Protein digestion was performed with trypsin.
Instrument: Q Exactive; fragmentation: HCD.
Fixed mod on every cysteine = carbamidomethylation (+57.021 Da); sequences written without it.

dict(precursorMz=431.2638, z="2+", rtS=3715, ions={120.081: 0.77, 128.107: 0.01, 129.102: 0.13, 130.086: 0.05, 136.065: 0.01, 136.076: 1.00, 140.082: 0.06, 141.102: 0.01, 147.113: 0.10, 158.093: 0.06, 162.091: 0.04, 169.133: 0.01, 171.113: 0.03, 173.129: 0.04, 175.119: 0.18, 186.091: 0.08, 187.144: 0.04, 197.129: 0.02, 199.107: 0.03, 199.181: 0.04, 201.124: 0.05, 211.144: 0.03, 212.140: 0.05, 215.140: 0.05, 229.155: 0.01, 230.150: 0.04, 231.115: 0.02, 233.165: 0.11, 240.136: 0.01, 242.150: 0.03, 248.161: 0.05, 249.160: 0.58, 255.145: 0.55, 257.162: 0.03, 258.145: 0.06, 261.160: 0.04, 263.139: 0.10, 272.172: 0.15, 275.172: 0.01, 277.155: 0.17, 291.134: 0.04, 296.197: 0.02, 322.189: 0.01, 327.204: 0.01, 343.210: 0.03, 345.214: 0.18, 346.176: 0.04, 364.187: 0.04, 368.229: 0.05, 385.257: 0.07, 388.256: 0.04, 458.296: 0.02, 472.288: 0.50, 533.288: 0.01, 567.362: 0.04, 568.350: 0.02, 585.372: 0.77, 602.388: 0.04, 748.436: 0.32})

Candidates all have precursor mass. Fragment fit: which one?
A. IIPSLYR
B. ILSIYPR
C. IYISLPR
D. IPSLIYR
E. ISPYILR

Chosen: C (IYISLPR). Matched b and y fragment ions: 2 for A, 3 for B, 7 for C, 3 for D and 3 for E.

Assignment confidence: confident, 99%
Fragment annotation: 136.076 [Imm-Y], 158.093 [y1-NH3], 173.129 [internal-IS-CO], 175.119 [y1], 201.124 [internal-IS], 211.144 [internal-LP], 249.160 [a2], 255.145 [y2-NH3], 272.172 [y2], 277.155 [b2], 346.176 [internal-YIS-H2O], 364.187 [internal-YIS], 368.229 [y3-NH3], 385.257 [y3], 472.288 [y4], 567.362 [y5-H2O], 568.350 [y5-NH3], 585.372 [y5], 748.436 [y6]